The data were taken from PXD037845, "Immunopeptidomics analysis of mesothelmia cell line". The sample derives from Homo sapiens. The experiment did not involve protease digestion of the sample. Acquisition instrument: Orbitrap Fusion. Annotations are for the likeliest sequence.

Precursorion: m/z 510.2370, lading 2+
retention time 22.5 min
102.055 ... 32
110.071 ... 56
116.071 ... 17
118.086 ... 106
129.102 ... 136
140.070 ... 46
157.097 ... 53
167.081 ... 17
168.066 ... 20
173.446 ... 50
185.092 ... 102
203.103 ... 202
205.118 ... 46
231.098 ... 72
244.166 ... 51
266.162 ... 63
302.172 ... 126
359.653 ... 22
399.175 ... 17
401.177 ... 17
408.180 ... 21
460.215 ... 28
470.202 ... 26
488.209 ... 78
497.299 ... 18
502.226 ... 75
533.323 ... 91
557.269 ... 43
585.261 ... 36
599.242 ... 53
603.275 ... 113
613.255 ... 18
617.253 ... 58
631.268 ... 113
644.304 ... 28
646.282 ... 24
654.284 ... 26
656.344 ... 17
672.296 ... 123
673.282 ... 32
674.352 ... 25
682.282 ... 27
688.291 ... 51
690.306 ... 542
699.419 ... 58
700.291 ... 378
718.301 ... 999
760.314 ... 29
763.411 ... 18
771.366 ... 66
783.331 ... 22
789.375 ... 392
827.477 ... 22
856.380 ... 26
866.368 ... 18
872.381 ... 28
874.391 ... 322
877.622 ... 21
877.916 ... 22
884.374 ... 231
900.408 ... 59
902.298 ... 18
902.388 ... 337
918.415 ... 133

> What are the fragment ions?
118.086 (y1 +V); 205.118 (y2 +S); 302.172 (y3 +P); 674.352 (y6 +RES); 789.375 (y7 +D); 918.415 (y8 +E); 231.098 (b2 +TE); 502.226 (b4 +DR); 631.268 (b5 +E); 718.301 (b6 +S); 359.653 (b6 2+); 408.180 (b7 2+ +P); 902.388 (b8 +S); 656.344 (y6-H2O); 771.366 (y7-H2O); 900.408 (y8-H2O); 613.255 (b5-H2O); 700.291 (b6-H2O); 399.175 (b7-H2O 2+); 884.374 (b8-H2O); 203.103 (a2); 603.275 (a5); 690.306 (a6); 874.391 (a8); 157.097 (internal SP-CO); 167.081 (internal SP-H2O); 185.092 (internal SP); 401.177 (internal EDR); 488.209 (internal DRES); 102.055 (imm(E))

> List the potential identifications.
TEDRESPSV
ID confidence: 0.99

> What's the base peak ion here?
What appears at m/z 718.301 is b6, namely the first 6 residues (TEDRES), charge 1+.

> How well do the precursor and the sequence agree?
Taking 510.2356 as the calculated m/z, the error equals +2.7 ppm.

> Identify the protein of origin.
Myocyte-specific enhancer factor 2A (MEF2A, Q02078), residues 489 to 497.